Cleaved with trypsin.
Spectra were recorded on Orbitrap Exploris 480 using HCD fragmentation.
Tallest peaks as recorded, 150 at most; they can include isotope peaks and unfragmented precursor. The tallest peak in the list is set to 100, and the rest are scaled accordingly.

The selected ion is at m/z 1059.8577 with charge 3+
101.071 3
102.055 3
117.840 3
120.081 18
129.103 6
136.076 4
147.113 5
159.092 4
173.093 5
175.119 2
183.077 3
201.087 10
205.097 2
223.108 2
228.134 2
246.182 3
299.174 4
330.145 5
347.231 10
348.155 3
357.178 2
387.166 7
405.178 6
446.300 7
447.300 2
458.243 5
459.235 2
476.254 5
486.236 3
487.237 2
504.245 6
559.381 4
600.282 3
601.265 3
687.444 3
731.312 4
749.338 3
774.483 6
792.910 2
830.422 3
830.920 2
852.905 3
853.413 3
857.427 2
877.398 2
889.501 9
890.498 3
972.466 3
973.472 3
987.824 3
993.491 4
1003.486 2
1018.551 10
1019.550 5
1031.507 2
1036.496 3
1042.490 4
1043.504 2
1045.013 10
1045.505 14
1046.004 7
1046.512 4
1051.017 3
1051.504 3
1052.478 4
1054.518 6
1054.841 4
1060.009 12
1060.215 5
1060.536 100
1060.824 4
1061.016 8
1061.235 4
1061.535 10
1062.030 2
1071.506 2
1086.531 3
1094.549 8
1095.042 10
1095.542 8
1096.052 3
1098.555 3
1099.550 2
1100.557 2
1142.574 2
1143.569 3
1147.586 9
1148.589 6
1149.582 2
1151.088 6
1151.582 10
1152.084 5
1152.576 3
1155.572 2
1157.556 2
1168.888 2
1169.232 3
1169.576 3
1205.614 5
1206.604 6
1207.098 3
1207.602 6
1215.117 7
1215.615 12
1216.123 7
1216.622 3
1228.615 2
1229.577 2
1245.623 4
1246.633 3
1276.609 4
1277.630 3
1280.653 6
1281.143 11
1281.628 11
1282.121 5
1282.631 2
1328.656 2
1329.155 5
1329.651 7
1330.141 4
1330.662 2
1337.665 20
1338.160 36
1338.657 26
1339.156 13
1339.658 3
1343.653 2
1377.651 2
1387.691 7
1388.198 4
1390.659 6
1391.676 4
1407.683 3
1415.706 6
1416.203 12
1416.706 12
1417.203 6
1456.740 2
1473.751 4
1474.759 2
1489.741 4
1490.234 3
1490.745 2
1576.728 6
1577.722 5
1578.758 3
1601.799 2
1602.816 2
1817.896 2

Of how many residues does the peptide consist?
29 residues long.

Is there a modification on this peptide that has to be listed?
Yes. Modification entry: deamidation on N12.

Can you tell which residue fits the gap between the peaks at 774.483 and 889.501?
The separation is 115.018, consistent with aspartate (D) at residue mass 115.027.

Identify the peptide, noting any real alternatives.
1) EAFGVNMQIVRN(deam)LQGENEEEDSGAIVTVK, 95%

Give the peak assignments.
immonium Q 101.071
a1 102.055
immonium F 120.081
y1-18 129.103
y1 147.113
a2 173.093
b2-18 183.077
b2 201.087
internal FG 205.097
y2 246.182
internal LQG 299.174
b3-18 330.145
y3 347.231
b3 348.155
internal N(deam)LQ 357.178
b4-18 387.166
b4 405.178
y4 446.300
y4 M+1 447.300
a5 476.254
b5-18 486.236
internal NMQI 487.237
b5 504.245
y5 559.381
b6-18 600.282
b6-17 601.265
y7 687.444
b7-18 731.312
b7 749.338
y8 774.483
b14-17^2 792.910
y16^2 852.905
y16^2 M+1 853.413
b8 877.398
y9 889.501
y9 M+1 890.498
b9-18 972.466
y10 1018.551
y10 M+1 1019.550
y19-17^2 1036.496
y19^2 1045.013
b19-18^2 1071.506
y20^2 1094.549
y20^2 M+1 1095.042
y20^2 M+2 1095.542
y20^2 M+3 1096.052
y21-17^2 1142.574
y11 1147.586
y11 M+1 1148.589
y21^2 1151.088
y21^2 M+1 1151.582
y21^2 M+2 1152.084
y22-17^2 1206.604
y22-17^2 M+1 1207.098
y22-17^2 M+2 1207.602
y22^2 1215.117
y22^2 M+1 1215.615
y22^2 M+2 1216.123
y22^2 M+3 1216.622
b11-17 1228.615
b11 1245.623
b11 M+1 1246.633
y12 1276.609
y23^2 1280.653
y23^2 M+1 1281.143
y24-18^2 1328.656
y24-17^2 1329.155
y24-17^2 M+1 1329.651
y24-17^2 M+2 1330.141
y24^2 1337.665
y24^2 M+1 1338.160
y24^2 M+2 1338.657
y24^2 M+3 1339.156
b12-17 1343.653
y13 1390.659
y26^2 1415.706
y26^2 M+1 1416.203
y26^2 M+2 1416.706
y26^2 M+3 1417.203
b13-17 1456.740
b13 1473.751
b13 M+1 1474.759
y15 1576.728
y15 M+1 1577.722
b14 1601.799
y17 1817.896